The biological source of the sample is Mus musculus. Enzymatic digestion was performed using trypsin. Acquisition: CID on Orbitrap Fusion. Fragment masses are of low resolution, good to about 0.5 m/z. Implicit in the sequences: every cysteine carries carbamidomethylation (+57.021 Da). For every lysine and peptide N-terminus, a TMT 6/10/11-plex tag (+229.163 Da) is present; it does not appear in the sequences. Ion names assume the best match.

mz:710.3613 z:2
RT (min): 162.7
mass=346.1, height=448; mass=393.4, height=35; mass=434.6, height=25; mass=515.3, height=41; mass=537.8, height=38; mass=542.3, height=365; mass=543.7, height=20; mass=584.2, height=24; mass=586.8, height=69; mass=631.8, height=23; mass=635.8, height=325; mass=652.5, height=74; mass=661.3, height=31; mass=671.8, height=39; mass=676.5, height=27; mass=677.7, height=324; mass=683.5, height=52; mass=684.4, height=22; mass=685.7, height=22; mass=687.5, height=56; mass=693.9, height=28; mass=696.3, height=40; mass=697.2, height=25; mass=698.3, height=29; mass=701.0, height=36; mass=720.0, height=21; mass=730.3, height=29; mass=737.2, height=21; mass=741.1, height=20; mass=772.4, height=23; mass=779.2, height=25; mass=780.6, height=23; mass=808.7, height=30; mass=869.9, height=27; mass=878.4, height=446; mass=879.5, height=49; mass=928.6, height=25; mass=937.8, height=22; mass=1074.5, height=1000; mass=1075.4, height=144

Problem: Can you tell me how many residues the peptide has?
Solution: Residue count: 11.

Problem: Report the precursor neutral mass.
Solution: 1418.708 Da, the result of (m/z minus 1.00728) times 2.

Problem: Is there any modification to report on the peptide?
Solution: Yes, this peptide has phosphorylation on S4.

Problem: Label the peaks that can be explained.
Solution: 346.1 is y3, 515.3 is b3, 542.3 is y5, 584.2 is b4-H3PO4, 780.6 is b6-H3PO4, 878.4 is b6, 879.5 is b6 13C, 1074.5 is b8, 1075.4 is b8 13C

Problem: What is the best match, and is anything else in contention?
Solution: SPTS(ph)PVPVPVM [0.98]